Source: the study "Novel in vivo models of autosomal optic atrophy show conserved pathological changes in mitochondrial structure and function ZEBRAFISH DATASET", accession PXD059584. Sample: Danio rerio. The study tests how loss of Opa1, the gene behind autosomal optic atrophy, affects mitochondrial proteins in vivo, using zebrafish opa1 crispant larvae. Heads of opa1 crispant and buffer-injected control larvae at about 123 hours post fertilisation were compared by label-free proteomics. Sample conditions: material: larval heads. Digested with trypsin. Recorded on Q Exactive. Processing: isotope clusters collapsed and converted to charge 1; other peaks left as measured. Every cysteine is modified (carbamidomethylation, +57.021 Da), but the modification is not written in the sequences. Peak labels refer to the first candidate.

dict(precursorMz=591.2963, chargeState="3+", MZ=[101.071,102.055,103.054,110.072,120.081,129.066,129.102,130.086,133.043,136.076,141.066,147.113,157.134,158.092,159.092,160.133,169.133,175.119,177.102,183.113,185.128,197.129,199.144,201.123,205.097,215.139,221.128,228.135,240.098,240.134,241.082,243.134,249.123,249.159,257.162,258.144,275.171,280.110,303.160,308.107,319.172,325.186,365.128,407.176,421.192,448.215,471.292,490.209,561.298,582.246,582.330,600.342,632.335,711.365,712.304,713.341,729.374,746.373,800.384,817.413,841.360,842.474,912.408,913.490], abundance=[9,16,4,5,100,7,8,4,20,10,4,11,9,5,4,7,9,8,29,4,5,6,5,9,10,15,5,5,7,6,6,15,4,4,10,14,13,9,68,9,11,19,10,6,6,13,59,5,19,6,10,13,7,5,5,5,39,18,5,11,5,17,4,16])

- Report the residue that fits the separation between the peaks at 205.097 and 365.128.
  The spacing of 160.031 matches cysteine (C) with carbamidomethylation, whose residue mass is 160.031.

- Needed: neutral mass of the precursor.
  Take the m/z, subtract 1.00728, multiply what remains by 3, and you get 1770.867 Da.

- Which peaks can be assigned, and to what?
  120.081 is Imm-F, 471.292 is y4, 729.374 is y6, 177.102 is a2, 133.043 is Imm-C(cam), 325.186 is int(PVQ), 842.474 is y7, 913.490 is y8, 102.055 is Imm-E, 243.134 is int(LE), 215.139 is int(LE-CO), 258.144 is y2-NH3, 275.171 is y2, 600.342 is y5, 147.113 is y1, 205.097 is b2, 365.128 is b3, 582.330 is y5-H2O, 257.162 is y2-H2O, 280.110 is int(FC-CO), 157.134 is int(AL-CO), 169.133 is int(PV-CO), 101.071 is Imm-Q, 201.123 is int(VT), 308.107 is int(FC), 129.102 is y1-H2O, 197.129 is int(PV), 407.176 is int(CFV), 221.128 is int(TF-CO), 711.365 is y6-H2O, 185.128 is int(AL), 712.304 is b6, 228.135 is int(VQ), 841.360 is b7-H2O, 130.086 is y1-NH3, 912.408 is b8-H2O, 249.123 is int(TF), 183.113 is int(VT-H2O)

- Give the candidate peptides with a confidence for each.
  GFCFVTFALEEPVQK (99%)